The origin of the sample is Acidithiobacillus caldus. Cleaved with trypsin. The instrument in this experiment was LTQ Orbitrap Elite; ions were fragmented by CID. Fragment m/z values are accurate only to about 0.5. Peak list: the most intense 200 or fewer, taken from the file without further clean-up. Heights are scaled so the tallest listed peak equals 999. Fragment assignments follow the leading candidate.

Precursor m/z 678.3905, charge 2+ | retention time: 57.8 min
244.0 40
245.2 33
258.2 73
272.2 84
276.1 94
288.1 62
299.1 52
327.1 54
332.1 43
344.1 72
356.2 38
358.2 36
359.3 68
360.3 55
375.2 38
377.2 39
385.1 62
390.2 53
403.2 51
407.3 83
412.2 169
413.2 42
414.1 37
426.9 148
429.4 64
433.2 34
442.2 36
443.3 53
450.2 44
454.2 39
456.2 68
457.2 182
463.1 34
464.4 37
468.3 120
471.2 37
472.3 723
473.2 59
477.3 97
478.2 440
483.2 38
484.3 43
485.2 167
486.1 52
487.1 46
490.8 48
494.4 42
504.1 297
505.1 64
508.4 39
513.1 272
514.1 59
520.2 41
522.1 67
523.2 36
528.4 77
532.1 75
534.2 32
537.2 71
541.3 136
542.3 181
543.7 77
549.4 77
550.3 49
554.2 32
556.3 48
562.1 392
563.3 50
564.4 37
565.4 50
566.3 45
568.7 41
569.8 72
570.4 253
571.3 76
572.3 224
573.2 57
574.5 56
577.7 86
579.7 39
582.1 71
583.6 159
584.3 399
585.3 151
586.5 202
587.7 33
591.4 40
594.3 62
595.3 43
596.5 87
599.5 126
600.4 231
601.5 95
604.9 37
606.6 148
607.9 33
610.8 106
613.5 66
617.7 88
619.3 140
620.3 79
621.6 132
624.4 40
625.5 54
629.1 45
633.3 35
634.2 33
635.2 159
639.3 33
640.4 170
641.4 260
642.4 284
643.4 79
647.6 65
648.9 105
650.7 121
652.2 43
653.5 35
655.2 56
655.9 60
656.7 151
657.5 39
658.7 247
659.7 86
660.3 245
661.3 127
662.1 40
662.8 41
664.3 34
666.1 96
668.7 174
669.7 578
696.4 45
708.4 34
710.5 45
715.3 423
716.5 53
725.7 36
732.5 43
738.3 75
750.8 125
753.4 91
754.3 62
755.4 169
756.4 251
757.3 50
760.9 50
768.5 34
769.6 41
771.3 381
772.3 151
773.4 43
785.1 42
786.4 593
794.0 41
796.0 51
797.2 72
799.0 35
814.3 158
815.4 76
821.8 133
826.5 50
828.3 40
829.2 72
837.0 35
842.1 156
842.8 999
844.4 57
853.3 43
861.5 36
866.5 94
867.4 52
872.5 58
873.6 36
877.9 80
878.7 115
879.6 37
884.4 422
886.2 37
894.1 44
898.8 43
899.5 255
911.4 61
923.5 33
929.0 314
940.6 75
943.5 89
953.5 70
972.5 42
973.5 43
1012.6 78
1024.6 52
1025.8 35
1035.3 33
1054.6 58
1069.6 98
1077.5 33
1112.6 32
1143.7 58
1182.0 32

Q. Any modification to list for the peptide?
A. Nope.

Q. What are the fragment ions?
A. 288.1 y2, 375.2 y3, 472.3 y4, 600.4 y5, 715.3 y6, 786.4 y7, 899.5 y8, 572.3 y10++, 344.1 b3, 457.2 b4, 570.4 b5, 641.4 b6, 756.4 b7, 884.4 b8, 866.5 b8-H2O, 542.3 a5, 669.7 prec-H2O++, 473.2 y4 iso1, 571.3 b5 iso1, 601.5 y5 iso1, 716.5 y6 iso1, 757.3 b7 iso1

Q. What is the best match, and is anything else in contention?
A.
1. LVMLLADQPSIR [0.99]